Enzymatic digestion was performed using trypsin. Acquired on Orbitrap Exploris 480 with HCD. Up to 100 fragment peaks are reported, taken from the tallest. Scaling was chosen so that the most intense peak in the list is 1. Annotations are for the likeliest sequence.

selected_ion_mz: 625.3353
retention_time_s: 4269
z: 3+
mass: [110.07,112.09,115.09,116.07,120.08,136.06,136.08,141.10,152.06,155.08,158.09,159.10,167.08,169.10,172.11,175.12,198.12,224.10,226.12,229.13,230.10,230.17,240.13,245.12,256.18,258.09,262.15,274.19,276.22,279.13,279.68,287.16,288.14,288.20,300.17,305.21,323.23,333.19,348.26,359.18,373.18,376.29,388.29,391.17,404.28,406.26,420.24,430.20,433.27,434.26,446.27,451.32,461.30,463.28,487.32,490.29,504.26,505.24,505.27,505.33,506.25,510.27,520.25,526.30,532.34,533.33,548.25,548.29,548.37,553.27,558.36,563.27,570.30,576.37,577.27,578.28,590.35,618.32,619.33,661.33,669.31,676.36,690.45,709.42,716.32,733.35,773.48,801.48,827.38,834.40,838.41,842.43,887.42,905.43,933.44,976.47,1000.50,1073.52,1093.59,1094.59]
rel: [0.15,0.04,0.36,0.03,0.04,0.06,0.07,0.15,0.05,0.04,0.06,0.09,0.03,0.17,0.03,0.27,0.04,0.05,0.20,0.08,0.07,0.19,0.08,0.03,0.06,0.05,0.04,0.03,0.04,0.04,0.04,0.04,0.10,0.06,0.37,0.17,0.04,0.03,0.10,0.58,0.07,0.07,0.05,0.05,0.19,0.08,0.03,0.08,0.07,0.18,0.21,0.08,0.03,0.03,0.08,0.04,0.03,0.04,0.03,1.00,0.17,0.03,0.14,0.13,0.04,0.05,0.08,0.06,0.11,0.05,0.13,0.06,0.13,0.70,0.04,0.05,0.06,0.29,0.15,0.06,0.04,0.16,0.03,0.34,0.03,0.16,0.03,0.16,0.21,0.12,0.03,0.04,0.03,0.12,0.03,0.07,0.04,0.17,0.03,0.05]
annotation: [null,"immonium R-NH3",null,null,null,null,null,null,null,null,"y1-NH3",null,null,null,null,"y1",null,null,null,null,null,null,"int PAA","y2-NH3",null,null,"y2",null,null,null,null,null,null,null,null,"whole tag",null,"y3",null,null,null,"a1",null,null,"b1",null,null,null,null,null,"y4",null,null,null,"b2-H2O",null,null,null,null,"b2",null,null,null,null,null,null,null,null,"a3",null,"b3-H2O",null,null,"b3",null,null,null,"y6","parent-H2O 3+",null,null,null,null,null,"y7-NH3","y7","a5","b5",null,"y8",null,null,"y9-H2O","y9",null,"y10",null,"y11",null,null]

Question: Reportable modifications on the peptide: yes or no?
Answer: Yes, the peptide carries a TMTpro tag on the N-terminus and deamidation on N10.

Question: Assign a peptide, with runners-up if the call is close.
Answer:
1) [+304.2071]-VTAPQPAATN[+0.9840]GDLASR	99%

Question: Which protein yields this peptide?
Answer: Calcium-transporting ATPase type 2C member 1 (ATP2C1, P98194), residues 198 to 213.